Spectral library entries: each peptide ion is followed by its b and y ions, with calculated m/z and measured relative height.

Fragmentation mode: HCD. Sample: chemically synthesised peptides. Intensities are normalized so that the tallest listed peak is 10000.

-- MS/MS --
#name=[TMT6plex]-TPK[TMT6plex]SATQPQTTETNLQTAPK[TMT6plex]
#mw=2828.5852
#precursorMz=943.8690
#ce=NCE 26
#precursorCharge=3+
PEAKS
[331.218,833] "b1"
[473.328,10000] "y2"
[544.366,2500] "y3"
[586.856,5000] "b7 2+"
[645.413,4167] "y4"
[699.411,2500] "b9 2+"
[749.935,2500] "b10 2+"
[773.472,4167] "y5"
[800.459,1666] "b11 2+"
[829.452,4167] "y13 2+"
[864.980,4167] "b12 2+"
[886.556,1666] "y6"
[915.504,3333] "b13 2+"
[972.526,3333] "b14 2+"
[1000.599,1666] "y7"
[1029.068,5000] "b15 2+"
[1093.097,3333] "b16 2+"
[1101.646,833] "y8"
[1143.621,2500] "b17 2+"
[1172.704,2500] "b7"
[1179.139,3333] "b18 2+"

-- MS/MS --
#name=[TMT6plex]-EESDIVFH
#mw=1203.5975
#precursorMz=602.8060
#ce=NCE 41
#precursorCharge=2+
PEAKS
[156.077,3999] "y1"
[303.145,800] "y2"
[359.213,400] "b1"
[488.255,500] "b2"
[575.287,300] "b3"
[690.314,10000] "b4"
[803.398,3000] "b5"
[902.467,900] "b6"
[1049.535,100] "b7"

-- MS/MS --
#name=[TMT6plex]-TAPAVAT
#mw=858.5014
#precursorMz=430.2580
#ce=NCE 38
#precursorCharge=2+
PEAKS
[120.066,2200] "y1"
[191.103,1000] "y2"
[331.218,1500] "b1"
[402.255,5098] "b2"
[499.308,800] "b3"
[570.345,10000] "b4"
[669.413,1600] "b5"

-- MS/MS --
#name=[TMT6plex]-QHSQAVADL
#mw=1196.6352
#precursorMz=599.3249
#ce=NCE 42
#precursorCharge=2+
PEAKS
[132.102,600] "y1"
[247.129,800] "y2"
[355.693,10000] "b4 2+"
[358.229,2200] "b1"
[391.211,6699] "b5 2+"
[440.746,200] "b6 2+"
[495.288,2800] "b2"
[582.320,2600] "b3"
[710.378,1500] "b4"
[781.415,1300] "b5"
[880.484,200] "b6"

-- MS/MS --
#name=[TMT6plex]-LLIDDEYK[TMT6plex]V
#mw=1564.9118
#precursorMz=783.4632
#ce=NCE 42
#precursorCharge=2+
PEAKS
[343.254,10000] "b1"
[456.338,7100] "b2"
[475.344,2600] "y2"
[569.422,1899] "b3"
[638.407,2100] "y3"
[684.449,2900] "b4"
[724.924,300] "b8 2+"
[767.450,2000] "y4"
[799.476,3799] "b5"
[882.477,1600] "y5"
[928.519,1899] "b6"
[997.504,1300] "y6"
[1091.582,600] "b7"
[1110.588,900] "y7"
[1223.672,800] "y8"

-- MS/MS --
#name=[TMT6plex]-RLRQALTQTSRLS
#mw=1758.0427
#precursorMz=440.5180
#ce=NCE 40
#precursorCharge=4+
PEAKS
[106.050,1111] "y1"
[193.639,303] "b1 2+"
[219.134,707] "y2"
[219.157,404] "b3 3+"
[261.843,3940] "b4 3+"
[282.161,101] "y5 2+"
[285.522,4546] "b5 3+"
[323.217,1718] "b6 3+"
[328.232,2524] "b3 2+"
[346.190,404] "y6 2+"
[356.900,1313] "b7 3+"
[375.235,3030] "y3"
[386.271,202] "b1"
[392.261,2524] "b4 2+"
[399.586,808] "b8 3+"
[427.780,5254] "b5 2+"
[462.267,7173] "y4"
[484.322,3030] "b6 2+"
[514.313,303] "b11 3+"
[534.846,2323] "b7 2+"
[563.315,10000] "y5"
[598.875,808] "b8 2+"
[691.373,2524] "y6"
[692.915,202] "b10 2+"
[792.421,707] "y7"

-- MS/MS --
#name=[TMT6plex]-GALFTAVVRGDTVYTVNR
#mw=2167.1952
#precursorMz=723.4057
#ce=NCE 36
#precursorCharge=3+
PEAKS
[120.081,1801] "imm(F)"
[175.119,9600] "y1"
[287.192,1200] "b1"
[289.162,800] "y2"
[358.229,2100] "b2"
[388.230,600] "y3"
[471.313,3000] "b3"
[489.278,1000] "y4"
[572.856,2800] "b9 2+"
[590.807,400] "y10 2+"
[601.366,600] "b10 2+"
[618.381,3000] "b4"
[652.341,2100] "y5"
[658.880,10000] "b11 2+"
[689.875,400] "y12 2+"
[709.404,6001] "b12 2+"
[719.429,3201] "b5"
[725.394,400] "y13 2+"
[751.410,1600] "y6"
[758.938,6201] "b13 2+"
[775.918,900] "y14 2+"
[790.466,7700] "b6"
[840.470,5298] "b14 2+"
[849.452,1899] "y15 2+"
[852.457,8398] "y7"
[889.534,4600] "b7"
[890.993,5801] "b15 2+"
[905.994,1700] "y16 2+"
[940.528,2100] "b16 2+"
[941.513,1899] "y17 2+"
[967.484,1400] "y8"
[988.603,1200] "b8"
[997.549,6499] "b17 2+"
[1024.506,6602] "y9"

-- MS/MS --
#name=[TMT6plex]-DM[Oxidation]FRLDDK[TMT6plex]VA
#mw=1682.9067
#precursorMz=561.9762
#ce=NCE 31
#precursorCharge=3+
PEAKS
[189.123,600] "y2"
[345.197,5298] "b1"
[398.205,2200] "b4 2+"
[454.747,300] "b5 2+"
[492.233,1500] "b2"
[512.260,10000] "b6 2+"
[546.381,10000] "y3"
[569.774,9399] "b7 2+"
[596.848,2000] "y8 2+"
[661.408,5298] "y4"
[670.366,3601] "y9 2+"
[776.435,1400] "y5"
[889.519,900] "y6"

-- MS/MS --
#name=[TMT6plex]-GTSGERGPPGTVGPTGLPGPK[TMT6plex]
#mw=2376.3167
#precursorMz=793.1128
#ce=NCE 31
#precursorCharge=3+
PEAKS
[314.205,1250] "y4 2+"
[473.328,1250] "y2"
[627.403,10000] "y4"
[819.426,3750] "b16 2+"
[875.968,8750] "b17 2+"

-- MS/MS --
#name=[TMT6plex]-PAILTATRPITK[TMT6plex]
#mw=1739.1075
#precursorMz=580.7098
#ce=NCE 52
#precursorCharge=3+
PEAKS
[327.223,1100] "b1"
[376.276,3999] "y1"
[398.260,10000] "b2"
[422.284,200] "y5 2+"
[477.323,5801] "y2"
[511.344,8101] "b3"
[590.407,1300] "y3"
[615.393,200] "y9 2+"
[624.428,3201] "b4"
[687.460,3601] "y4"
[707.453,1100] "y11 2+"
[725.476,1600] "b5"
[796.513,500] "b6"
[897.561,400] "b7"
[1116.694,200] "y8"
[1229.778,400] "y9"

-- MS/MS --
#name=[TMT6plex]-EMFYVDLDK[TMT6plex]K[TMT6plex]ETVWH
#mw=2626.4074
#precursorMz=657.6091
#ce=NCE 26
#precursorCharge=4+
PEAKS
[156.077,8569] "y1"
[342.156,2856] "y2"
[462.615,2142] "y7 3+"
[538.652,5000] "y9 3+"
[637.322,1428] "b3"
[696.055,714] "b11 3+"
[729.737,1428] "b12 3+"
[762.760,7144] "b13 3+"
[800.385,1428] "b4"
[824.787,10000] "b14 3+"
[864.988,714] "y10 2+"
[1014.480,1428] "b6"